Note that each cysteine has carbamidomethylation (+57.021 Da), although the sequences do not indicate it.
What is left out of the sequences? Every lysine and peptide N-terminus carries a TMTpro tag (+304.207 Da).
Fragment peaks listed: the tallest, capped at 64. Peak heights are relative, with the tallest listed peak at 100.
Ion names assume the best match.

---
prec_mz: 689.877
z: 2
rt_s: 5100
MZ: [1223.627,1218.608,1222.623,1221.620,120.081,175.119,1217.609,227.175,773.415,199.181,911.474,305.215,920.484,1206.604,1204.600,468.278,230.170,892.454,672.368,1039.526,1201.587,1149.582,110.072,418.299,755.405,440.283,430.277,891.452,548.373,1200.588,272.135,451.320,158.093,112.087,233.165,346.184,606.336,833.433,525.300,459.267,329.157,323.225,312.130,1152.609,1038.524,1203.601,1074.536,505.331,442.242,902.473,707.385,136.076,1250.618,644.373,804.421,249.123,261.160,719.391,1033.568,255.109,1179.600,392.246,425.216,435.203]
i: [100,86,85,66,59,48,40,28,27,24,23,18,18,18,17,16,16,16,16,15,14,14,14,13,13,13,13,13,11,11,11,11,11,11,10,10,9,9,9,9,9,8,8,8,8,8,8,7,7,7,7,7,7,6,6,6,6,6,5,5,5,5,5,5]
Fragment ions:
m/z 175.12: y1 +R
m/z 346.18: y3 +GN
m/z 459.27: y4 +L
m/z 606.34: y5 +F
m/z 707.39: y6 +T
m/z 911.47: y8 +GF
m/z 468.28: b1 +Y
m/z 525.30: b2 +G
m/z 672.37: b3 +F
m/z 773.42: b4 +T
m/z 920.48: b5 +F
m/z 1033.57: b6 +L
m/z 158.09: y1-NH3
m/z 272.14: y2-NH3
m/z 329.16: y3-NH3
m/z 442.24: y4-NH3
m/z 755.41: b4-H2O
m/z 902.47: b5-H2O
m/z 440.28: a1
m/z 644.37: a3
m/z 112.09: imm R-NH3
m/z 120.08: imm F
m/z 136.08: imm Y
m/z 305.22: intact tag
Leading candidate: YGFTFLGNR 0.99
Modified residues: only the fixed ones
Molecular formula: C59[13C]7H96N14[15N]2O16
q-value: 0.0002
Protein match: Phospholipid-transporting ATPase IG (ATP11C, Q8NB49)
Neutral mass: 1377.739 Da

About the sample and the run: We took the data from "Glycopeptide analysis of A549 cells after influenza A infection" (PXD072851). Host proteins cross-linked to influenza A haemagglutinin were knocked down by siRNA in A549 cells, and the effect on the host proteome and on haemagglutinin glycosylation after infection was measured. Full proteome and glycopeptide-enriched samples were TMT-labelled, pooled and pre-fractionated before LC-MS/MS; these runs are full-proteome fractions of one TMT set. Sample details: organism: Homo sapiens; influenza A virus; strain: A549; material: cells; fraction: F13. Digestion enzyme: trypsin. Acquired with HCD fragmentation.